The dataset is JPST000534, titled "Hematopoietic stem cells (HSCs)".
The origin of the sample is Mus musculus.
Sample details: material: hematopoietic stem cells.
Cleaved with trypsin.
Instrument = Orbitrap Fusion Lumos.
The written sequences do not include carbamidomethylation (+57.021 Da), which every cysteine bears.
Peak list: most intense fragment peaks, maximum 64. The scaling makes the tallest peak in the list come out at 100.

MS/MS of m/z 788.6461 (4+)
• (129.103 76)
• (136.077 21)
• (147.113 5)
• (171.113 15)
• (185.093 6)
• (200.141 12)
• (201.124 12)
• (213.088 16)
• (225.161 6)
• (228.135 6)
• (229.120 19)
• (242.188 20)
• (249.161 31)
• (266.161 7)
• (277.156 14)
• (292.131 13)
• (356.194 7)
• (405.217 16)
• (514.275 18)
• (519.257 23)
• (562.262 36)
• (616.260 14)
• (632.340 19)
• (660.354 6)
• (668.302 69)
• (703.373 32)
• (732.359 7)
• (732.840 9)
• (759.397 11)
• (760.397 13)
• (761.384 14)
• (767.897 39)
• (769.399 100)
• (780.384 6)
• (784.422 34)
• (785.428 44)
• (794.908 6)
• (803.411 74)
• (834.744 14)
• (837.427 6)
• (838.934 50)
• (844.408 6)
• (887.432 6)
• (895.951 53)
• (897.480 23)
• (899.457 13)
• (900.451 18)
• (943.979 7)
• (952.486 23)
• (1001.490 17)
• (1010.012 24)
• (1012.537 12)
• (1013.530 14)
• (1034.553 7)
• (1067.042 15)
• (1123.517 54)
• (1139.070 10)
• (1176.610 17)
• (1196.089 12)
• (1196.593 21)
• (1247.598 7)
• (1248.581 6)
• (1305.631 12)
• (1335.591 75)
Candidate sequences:
1. IYQNIQDGSLDLNAAESGVQHKPSAPQGGR selected as M+1 (90%)
Elemental formula: C133H212N42O47
Calculated mass: 3149.5490 Da
Intensity explained: 54%
Bonds covered: 17 of 29
Measured neutral mass: 3150.555 Da (M+1 peak)
Order taken from the database: I1-Y2, G8-L10, S17-Q20, P23-A25, P26-R30
Marked peaks:
769.40	y8
803.41	y16^2
895.95	y18^2
838.93	y17^2
767.90	y15^2
703.37	y14^2
249.16	a2
1010.01	y20^2
519.26	b4
952.49	y19^2
897.48	y9
1196.59	y24^2 M+1
136.08	Y immonium
229.12	int(LD)
632.34	b5
514.28	y5
1001.49	y20-NH3^2
405.22	b3
277.16	b2
292.13	int(YQ)
760.40	b6
200.14	int(NI-CO)
201.12	int(SL)
1196.09	y24^2
759.40	y23^3
1247.60	b11
1034.55	y10
266.16	int(HK)
943.98	y19-NH3^2
356.19	int(QNI)
228.14	int(NI)
887.43	y18-NH3^2
185.09	int(PS)
794.91	y16-NH3^2